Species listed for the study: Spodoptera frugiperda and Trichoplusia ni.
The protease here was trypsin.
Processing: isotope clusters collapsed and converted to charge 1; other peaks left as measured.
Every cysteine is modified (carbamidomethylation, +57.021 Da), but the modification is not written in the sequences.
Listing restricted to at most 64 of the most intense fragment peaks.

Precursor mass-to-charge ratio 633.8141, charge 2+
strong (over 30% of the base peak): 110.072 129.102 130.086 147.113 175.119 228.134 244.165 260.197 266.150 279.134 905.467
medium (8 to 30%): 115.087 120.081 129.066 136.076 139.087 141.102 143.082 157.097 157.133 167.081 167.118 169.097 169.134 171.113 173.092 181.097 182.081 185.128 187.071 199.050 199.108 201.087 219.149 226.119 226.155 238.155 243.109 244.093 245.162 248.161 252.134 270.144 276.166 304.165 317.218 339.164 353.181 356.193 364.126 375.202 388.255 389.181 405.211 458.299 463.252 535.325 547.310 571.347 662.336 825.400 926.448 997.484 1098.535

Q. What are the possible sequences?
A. APTATYN[Deamidated]GTEIK (confident)

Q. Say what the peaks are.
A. 129.102 is y1-H2O | 130.086 is y1-NH3 | 136.076 is Y immonium | 141.102 is a2 | 147.113 is y1 | 169.097 is b2 | 252.134 is b3-H2O | 260.197 is y2 | 270.144 is b3 | 547.310 is y5 | 662.336 is y6 | 825.400 is y7 | 926.448 is y8 | 997.484 is y9 | 1098.535 is y10

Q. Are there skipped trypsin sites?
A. Missed sites: 0.